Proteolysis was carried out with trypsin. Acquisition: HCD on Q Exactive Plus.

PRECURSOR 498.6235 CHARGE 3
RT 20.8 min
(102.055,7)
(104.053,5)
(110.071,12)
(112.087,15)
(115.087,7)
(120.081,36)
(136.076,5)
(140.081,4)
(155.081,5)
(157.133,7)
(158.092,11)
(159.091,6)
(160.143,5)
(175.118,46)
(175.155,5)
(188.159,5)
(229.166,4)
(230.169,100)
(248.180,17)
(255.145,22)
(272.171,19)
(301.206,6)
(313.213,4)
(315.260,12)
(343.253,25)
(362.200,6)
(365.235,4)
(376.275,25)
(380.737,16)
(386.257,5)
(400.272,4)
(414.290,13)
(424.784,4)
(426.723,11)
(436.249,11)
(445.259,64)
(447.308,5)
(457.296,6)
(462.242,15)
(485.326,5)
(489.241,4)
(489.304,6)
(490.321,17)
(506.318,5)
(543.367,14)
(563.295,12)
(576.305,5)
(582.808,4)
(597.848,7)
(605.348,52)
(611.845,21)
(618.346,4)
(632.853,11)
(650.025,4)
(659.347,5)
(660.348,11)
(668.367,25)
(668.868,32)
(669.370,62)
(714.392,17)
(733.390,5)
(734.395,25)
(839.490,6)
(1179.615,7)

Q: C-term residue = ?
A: Arginine [R].

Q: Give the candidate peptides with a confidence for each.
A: (tmt)-LFDEMK(tmt)PR
Estimated probability: 0.99

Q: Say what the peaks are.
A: 230.169 is tag ion | 445.259 is y5²⁺ | 605.348 is b3 | 175.118 is y1 | 120.081 is immonium F | 343.253 is b1 | 734.395 is b4 | 255.145 is y2-NH3 | 611.845 is b6²⁺ | 272.171 is y2 | 490.321 is b2 | 380.737 is y4²⁺ | 112.087 is immonium R-NH3 | 315.260 is a1 | 158.092 is y1-NH3 | 436.249 is y5-H2O²⁺ | 102.055 is immonium E | 489.304 is int. MK(tmt) | 104.053 is immonium M | 576.305 is y7²⁺ | 618.346 is int. EMK(tmt)

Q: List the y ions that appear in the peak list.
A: y1, y2, y4, y5 and y7.

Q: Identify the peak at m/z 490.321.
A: The ion b2 gives the peak at m/z 490.321; it corresponds to the first 2 residues (LF), charge 1+.